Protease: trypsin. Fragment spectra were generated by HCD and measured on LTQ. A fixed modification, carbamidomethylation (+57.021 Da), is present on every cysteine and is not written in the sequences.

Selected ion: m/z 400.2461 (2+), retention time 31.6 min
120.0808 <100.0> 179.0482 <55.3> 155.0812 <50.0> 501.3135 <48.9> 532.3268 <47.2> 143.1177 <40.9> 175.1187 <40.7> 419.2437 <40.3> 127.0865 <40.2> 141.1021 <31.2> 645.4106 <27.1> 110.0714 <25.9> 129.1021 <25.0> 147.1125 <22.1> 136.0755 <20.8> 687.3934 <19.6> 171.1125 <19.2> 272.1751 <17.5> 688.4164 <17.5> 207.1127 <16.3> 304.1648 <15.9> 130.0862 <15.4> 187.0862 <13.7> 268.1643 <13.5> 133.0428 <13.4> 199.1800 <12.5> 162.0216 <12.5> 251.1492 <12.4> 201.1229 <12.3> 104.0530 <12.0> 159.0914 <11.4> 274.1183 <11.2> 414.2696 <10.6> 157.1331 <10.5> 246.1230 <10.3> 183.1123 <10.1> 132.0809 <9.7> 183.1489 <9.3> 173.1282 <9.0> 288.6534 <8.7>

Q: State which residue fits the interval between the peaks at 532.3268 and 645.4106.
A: The residue matching the gap of 113.0838 is leucine or isoleucine (L/I), residue mass 113.0841.

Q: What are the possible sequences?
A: {"GPIIMLR": "strong"}

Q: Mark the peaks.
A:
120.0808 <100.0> [n/a] 179.0482 <55.3> [n/a] 155.0812 <50.0> [b2] 501.3135 <48.9> [n/a] 532.3268 <47.2> [y4] 143.1177 <40.9> [n/a] 175.1187 <40.7> [y1] 419.2437 <40.3> [y3] 127.0865 <40.2> [a2] 141.1021 <31.2> [n/a] 645.4106 <27.1> [y5] 110.0714 <25.9> [n/a] 129.1021 <25.0> [n/a] 147.1125 <22.1> [n/a] 136.0755 <20.8> [n/a] 687.3934 <19.6> [n/a] 171.1125 <19.2> [n/a] 272.1751 <17.5> [n/a] 688.4164 <17.5> [n/a] 207.1127 <16.3> [n/a] 304.1648 <15.9> [n/a] 130.0862 <15.4> [n/a] 187.0862 <13.7> [n/a] 268.1643 <13.5> [b3] 133.0428 <13.4> [n/a] 199.1800 <12.5> [n/a] 162.0216 <12.5> [n/a] 251.1492 <12.4> [n/a] 201.1229 <12.3> [n/a] 104.0530 <12.0> [immonium M] 159.0914 <11.4> [n/a] 274.1183 <11.2> [n/a] 414.2696 <10.6> [n/a] 157.1331 <10.5> [n/a] 246.1230 <10.3> [n/a] 183.1123 <10.1> [n/a] 132.0809 <9.7> [n/a] 183.1489 <9.3> [n/a] 173.1282 <9.0> [n/a] 288.6534 <8.7> [n/a]

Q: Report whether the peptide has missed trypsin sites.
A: Missed cleavages: none.

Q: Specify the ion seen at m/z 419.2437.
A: That's y3 at m/z 419.2437, in other words the last 3 residues (MLR), charge 1+.

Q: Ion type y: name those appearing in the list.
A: y1, y3, y4 and y5.

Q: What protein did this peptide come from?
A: Sterol 14-demethylase (CYP51G1, Q9SAA9), residues 59 to 65 (other genes whose proteins hold it: 3).